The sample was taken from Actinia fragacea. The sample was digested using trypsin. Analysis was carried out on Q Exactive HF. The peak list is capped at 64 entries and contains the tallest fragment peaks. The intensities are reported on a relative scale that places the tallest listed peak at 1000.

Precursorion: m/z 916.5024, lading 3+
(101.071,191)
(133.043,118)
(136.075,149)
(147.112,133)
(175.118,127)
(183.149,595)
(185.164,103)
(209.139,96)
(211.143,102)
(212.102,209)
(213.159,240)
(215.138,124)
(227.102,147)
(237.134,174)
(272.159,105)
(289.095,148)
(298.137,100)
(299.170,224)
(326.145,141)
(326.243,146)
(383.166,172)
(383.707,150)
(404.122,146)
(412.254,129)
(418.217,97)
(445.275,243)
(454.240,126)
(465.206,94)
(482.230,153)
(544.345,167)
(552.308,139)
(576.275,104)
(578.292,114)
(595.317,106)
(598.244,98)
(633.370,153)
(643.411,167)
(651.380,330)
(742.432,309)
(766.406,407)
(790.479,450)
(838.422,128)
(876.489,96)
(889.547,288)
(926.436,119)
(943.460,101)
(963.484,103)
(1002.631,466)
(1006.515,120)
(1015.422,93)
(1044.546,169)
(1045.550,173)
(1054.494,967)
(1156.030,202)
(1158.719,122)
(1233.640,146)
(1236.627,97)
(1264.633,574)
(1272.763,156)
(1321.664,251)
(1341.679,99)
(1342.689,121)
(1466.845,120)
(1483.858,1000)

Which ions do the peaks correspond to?
| m/z | ion |
|---|---|
| 147.112 | y1 |
| 445.275 | y4 |
| 544.345 | y5 |
| 643.411 | y6 |
| 790.479 | y7 |
| 889.547 | y8 |
| 1002.631 | y9 |
| 1158.719 | y11 |
| 1272.763 | y12 |
| 1483.858 | y14 |
| 742.432 | y14(2+) |
| 237.134 | b2 |
| 552.308 | b5 |
| 651.380 | b6 |
| 766.406 | b7 |
| 383.707 | b7(2+) |
| 926.436 | b8 |
| 1054.494 | b9 |
| 576.275 | b10(2+) |
| 1264.633 | b11 |
| 633.370 | b6-18 |
| 209.139 | a2 |
| 1236.627 | a11 |
| 183.149 | internal-PI-28 |
| 185.164 | internal-VL-28 |
| 211.143 | internal-PI |
| 212.102 | internal-PN |
| 213.159 | internal-VL |
| 215.138 | internal-LT |
| 289.095 | internal-C(cam)Q |
| 299.170 | internal-GQL |
| 326.145 | internal-PNN |
| 383.166 | internal-PNNG |
| 404.122 | internal-DC(cam)Q |
| 482.230 | internal-PNNGV |
| 595.317 | internal-PNNGVL |
| 101.071 | imm. Q |
| 133.043 | imm. C(cam) |

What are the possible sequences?
HVLTTVDC(cam)QPIPNNGVLVFVVGQLK
Certainty: high, 99%
Alternative assignments: none

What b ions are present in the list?
b2, b5, b6, b7, b8, b9, b10 and b11.

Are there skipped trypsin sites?
There are none.